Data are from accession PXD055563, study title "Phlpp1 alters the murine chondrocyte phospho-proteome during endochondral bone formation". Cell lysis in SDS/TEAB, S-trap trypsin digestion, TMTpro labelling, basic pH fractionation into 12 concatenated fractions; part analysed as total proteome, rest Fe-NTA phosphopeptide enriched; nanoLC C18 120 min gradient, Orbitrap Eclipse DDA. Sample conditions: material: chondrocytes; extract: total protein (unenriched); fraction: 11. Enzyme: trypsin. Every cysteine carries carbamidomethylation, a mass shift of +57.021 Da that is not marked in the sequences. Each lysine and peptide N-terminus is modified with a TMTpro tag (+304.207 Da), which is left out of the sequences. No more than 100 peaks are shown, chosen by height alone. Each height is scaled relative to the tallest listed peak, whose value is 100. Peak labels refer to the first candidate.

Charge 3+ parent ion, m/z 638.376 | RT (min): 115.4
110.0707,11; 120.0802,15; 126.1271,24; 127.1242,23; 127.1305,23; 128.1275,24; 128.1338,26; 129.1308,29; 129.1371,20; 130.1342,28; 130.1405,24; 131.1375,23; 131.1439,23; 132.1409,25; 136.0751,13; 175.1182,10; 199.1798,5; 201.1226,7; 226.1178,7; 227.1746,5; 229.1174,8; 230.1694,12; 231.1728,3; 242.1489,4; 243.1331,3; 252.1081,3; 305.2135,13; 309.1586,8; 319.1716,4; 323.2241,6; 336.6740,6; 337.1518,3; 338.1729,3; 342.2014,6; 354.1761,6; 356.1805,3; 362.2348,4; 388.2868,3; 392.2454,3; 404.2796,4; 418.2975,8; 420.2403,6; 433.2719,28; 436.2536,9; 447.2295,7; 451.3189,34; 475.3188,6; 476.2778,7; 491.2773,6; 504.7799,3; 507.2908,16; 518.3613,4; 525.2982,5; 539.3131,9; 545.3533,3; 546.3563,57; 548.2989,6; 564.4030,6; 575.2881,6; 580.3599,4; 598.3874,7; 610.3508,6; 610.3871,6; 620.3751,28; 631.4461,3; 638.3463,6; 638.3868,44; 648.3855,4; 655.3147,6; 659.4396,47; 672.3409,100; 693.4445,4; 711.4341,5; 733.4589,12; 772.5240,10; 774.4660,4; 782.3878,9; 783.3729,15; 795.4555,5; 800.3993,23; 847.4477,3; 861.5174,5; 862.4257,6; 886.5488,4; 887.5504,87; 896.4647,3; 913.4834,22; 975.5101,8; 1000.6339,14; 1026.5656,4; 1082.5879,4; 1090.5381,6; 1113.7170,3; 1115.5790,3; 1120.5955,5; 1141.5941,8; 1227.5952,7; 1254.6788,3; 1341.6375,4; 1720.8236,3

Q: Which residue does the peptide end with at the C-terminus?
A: Arginine (R)

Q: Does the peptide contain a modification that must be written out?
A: No, none to report.

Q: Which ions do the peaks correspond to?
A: 175.1182 [y1], 319.1716 [y3], 447.2295 [y4], 575.2881 [y5], 672.3409 [y6], 336.6740 [y6^2], 800.3993 [y7], 913.4834 [y8], 1026.5656 [y9], 1141.5941 [y10], 1254.6788 [y11], 433.2719 [b1], 546.3563 [b2], 659.4396 [b3], 772.5240 [b4], 887.5504 [b5], 1000.6339 [b6], 1113.7170 [b7], 655.3147 [y6-NH3], 782.3878 [y7-H2O], 783.3729 [y7-NH3], 896.4647 [y8-NH3], 504.7799 [y9-H2O^2], 518.3613 [a2], 631.4461 [a3], 199.1798 [int. LL-CO], 201.1226 [int. LD-CO], 226.1178 [int. QP], 227.1746 [int. LL], 229.1174 [int. LD], 242.1489 [int. LQ], 342.2014 [int. LLD], 354.1761 [int. QPQ], 305.2135 [cleaved tag], 126.1271 [reporter ion], 127.1242 [reporter ion], 127.1305 [reporter ion], 128.1275 [reporter ion], 128.1338 [reporter ion], 129.1308 [reporter ion], 129.1371 [reporter ion], 130.1342 [reporter ion], 130.1405 [reporter ion], 131.1375 [reporter ion], 131.1439 [reporter ion], 132.1409 [reporter ion]

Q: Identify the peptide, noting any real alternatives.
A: QLLLDILQPQQSGR [firm]

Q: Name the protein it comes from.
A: Phosphorylase b kinase regulatory subunit beta (Phkb, Q7TSH2), residues 901 to 914.

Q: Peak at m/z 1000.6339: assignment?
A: Identity of m/z 1000.6339: b6 - the first 6 residues (QLLLDI), charge 1+.

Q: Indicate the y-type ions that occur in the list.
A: y1, y3, y4, y5, y6, y7, y8, y9, y10 and y11.